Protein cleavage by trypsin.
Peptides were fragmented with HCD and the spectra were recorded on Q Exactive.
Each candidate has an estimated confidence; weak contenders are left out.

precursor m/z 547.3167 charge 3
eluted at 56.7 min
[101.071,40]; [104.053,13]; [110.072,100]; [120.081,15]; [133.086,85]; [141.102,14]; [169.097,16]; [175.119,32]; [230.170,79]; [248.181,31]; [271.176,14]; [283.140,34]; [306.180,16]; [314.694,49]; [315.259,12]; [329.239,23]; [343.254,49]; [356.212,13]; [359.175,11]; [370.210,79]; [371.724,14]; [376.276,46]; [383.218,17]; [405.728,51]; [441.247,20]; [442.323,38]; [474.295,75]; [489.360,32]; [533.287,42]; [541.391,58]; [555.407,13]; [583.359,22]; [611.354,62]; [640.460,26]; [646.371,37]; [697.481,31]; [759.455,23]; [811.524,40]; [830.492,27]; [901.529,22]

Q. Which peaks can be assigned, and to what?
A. 175.12 is y1 +R, 533.29 is y5, 646.37 is y6 +L, 759.46 is y7 +L, 830.49 is y8 +A, 901.53 is y9 +A, 343.25 is b1 +(tmt)-L, 474.30 is b2 +M, 611.35 is b3 +H, 306.18 is b3^2, 370.21 is b4^2 +Q, 405.73 is b5^2 +A, 441.25 is b6^2 +A, 271.18 is y2-NH3, 315.26 is a1, 583.36 is a3, 359.18 is int(LGGM), 101.07 is immonium Q, 104.05 is immonium M, 110.07 is immonium H, 230.17 is whole tag

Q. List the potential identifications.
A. (tmt)-LMHQAALLGGMIR
Estimated probability: 99%

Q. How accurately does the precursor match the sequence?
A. The computed m/z is 547.3161; the error is therefore +1.1 ppm.

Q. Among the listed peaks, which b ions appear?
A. b1, b2, b3, b4, b5 and b6.